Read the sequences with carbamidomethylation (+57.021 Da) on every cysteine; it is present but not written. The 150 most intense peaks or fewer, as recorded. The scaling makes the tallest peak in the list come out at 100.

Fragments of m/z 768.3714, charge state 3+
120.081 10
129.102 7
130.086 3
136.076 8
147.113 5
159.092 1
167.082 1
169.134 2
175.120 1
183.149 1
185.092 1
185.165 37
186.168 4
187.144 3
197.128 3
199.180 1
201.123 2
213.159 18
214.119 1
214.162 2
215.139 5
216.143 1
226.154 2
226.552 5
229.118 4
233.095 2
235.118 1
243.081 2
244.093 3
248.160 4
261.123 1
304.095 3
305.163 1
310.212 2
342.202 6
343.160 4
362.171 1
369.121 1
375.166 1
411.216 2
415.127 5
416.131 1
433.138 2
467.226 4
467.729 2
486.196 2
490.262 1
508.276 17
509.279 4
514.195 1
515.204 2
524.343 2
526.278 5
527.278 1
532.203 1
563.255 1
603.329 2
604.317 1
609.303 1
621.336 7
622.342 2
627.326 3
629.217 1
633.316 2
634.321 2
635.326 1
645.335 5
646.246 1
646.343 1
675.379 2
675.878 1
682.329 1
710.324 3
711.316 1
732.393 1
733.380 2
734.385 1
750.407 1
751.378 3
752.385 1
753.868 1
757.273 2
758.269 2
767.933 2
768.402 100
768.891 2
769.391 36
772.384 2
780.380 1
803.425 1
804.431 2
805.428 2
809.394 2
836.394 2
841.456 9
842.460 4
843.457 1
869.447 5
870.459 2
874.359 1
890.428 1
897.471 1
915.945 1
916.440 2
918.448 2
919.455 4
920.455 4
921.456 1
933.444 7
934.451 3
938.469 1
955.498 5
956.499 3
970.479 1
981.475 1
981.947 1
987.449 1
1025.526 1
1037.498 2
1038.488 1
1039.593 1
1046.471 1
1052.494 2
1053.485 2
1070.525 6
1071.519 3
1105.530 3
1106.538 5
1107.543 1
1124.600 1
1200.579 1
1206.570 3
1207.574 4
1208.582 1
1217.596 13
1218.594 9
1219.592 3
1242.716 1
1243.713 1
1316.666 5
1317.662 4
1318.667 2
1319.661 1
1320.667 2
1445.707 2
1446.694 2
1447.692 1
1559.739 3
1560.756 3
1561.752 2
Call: IVEMGDVNEVFDNPVHPYTK, 0.99
Modifications: none | Bond coverage: 13 of 19 | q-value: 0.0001 | Taxon: Fervidobacterium pennivorans | Measured neutral mass: 2302.092 Da | Residues whose order the peaks leave open: I1-V2, M4-V7, P14-V15, P17-Y18
Peak annotations: 147.11 (y1), 248.16 (y2), 508.28 (y4), 645.34 (y5), 841.46 (y7), 955.50 (y8), 1070.53 (y9), 1217.60 (y10), 609.30 (y10++), 1316.67 (y11), 1445.71 (y12), 1559.74 (y13), 780.38 (y13++), 213.16 (b2), 342.20 (b3), 987.45 (b9), 129.10 (y1-H2O), 130.09 (y1-NH3), 490.26 (y4-H2O), 627.33 (y5-H2O), 938.47 (y8-NH3), 185.17 (a2), 169.13 (internal-PV-CO), 197.13 (internal-PV), 201.12 (internal-VE-CO), 214.12 (internal-VN), 229.12 (internal-VE), 235.12 (internal-HP), 244.09 (internal-NE), 261.12 (internal-PY), 304.10 (internal-MGD), 343.16 (internal-VNE), 362.17 (internal-VFD), 433.14 (internal-EMGD), 120.08 (imm. F), 136.08 (imm. Y), 186.17 (a2 isotope), 214.16 (b2 isotope), 509.28 (y4 isotope), 646.34 (y5 isotope), 842.46 (y7 isotope), 843.46 (y7 2nd isotope), 956.50 (y8 isotope), 1071.52 (y9 isotope), 1218.59 (y10 isotope), 1219.59 (y10 2nd isotope), 1317.66 (y11 isotope)
Probably mixed in: LTLTWDAVSGQDVK/2 at m/z 766.90, with 215.14 (b2), 633.32 (y6), 732.39 (y7), 803.43 (y8), 918.45 (y9), 1318.67 (y12)

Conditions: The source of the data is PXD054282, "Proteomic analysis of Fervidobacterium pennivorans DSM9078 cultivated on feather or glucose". The origin of the sample is Fervidobacterium pennivorans DSM 9078. Experimental condition: strain: DSM 9078; genome: CP003260. Digestion protease: trypsin. The instrument used was Orbitrap Exploris 480.